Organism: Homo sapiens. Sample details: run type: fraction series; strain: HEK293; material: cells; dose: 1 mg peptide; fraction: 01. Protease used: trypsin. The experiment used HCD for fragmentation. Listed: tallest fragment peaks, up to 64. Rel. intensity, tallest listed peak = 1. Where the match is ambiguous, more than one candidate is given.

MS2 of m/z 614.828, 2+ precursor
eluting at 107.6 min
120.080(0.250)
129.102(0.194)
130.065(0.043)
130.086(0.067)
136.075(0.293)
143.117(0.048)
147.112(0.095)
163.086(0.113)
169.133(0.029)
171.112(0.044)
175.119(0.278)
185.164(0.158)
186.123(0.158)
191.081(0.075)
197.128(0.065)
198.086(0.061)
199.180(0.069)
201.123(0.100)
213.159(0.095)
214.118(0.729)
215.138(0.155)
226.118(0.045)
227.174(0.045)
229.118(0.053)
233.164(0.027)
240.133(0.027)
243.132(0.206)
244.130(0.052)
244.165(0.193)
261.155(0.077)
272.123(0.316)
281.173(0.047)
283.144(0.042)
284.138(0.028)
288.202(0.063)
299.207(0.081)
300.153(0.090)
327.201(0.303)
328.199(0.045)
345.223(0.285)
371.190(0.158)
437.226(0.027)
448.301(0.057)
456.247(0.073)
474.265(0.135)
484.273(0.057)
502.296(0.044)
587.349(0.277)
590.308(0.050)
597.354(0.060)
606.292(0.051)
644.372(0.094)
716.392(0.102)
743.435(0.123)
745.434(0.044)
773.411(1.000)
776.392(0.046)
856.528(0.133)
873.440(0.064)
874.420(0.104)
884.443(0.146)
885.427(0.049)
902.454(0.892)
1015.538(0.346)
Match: (carb)-GILEGELEGIR
Reliability: almost certain, 99%
Molecular formula: C52H89N15O19
Calculated mass: 1227.6459 Da
Explained intensity: 59%
Bond coverage: 9 of 10
From protein: 2-amino-3-ketobutyrate coenzyme A ligase, mitochondrial (GCAT, O75600)
Position in protein: 29-39
Neutral mass: 1227.641 Da
Order taken from the database: G1-I2
Identified fragments: 773.41 [y7] | 902.45 [y8] | 214.12 [b2] | 1015.54 [y9] | 327.20 [b3] | 345.22 [y3] | 175.12 [y1] | 587.35 [y5] | 243.13 [int. LE] | 186.12 [a2] | 215.14 [int. LE-CO] | 474.27 [y4] | 716.39 [y6] | 300.15 [int. LEG] | 299.21 [a3] | 456.25 [b4] | 199.18 [int. IL-CO] | 288.20 [y2] | 885.43 [y8-NH3] | 143.12 [int. GI-CO] | 328.20 [y3-NH3] | 227.17 [int. IL] | 171.11 [int. GI]